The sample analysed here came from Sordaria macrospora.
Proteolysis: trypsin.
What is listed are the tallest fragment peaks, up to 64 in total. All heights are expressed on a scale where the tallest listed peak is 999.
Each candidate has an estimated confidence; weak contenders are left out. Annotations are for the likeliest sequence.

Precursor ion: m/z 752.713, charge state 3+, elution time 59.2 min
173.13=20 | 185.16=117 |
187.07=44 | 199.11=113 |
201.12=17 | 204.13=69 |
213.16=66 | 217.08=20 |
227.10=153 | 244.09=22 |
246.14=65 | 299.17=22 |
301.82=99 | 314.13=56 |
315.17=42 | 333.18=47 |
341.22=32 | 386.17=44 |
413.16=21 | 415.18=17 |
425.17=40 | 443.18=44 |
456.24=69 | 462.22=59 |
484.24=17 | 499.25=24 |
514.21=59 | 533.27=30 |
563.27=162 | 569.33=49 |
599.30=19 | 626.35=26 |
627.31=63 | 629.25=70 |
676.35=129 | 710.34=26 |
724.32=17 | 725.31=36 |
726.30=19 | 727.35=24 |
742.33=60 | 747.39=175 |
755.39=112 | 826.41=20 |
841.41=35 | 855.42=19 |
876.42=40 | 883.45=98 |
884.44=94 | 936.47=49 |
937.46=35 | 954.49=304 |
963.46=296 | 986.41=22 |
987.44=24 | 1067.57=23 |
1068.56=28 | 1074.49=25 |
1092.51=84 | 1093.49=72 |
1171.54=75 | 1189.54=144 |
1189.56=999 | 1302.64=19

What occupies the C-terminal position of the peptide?
Lysine, i.e. K.

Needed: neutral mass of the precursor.
2255.117 Da, the result of (m/z minus 1.00728) times 3.

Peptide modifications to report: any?
None to report.

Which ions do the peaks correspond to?
y2 +GK: 204.13
y3 +E: 333.18
y4 +E: 462.22
y5 +T: 563.27
y6 +L: 676.35
y7 +A: 747.39
y8 +E: 876.42
y9 +S: 963.46
y10 +E: 1092.51
y11 +P: 1189.56
y12 +L: 1302.64
b2 +IV: 213.16
b3 +Q: 341.22
b4 +D: 456.24
b5 +L: 569.33
b6 +G: 626.35
b7 +E: 755.39
b8 +Q: 883.45
b9 +A: 954.49
b10 +L: 1067.57
y3-H2O: 315.17
y10-H2O: 1074.49
y11-H2O: 1171.54
b9-H2O: 936.47
b9-NH3: 937.46
a2: 185.16
int(GE): 187.07
int(PE-CO): 199.11
int(ES): 217.08
int(PE): 227.10
int(QD): 244.09
int(PES): 314.13
int(GEQA): 386.17
int(DLGE): 415.18
int(PESE): 443.18
int(PESEA): 514.21

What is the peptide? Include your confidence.
IVQDLGEQALPESEALTEEGK (prob. 99%)

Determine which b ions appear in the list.
b2, b3, b4, b5, b6, b7, b8, b9 and b10.

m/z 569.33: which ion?
The ion b5 accounts for m/z 569.33: the first 5 residues (IVQDL), charge 1+.

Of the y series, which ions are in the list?
y2, y3, y4, y5, y6, y7, y8, y9, y10, y11 and y12.

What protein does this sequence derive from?
Lon protease homolog, mitochondrial (PIM1, A0A8S9A5D7), residues 797 to 817.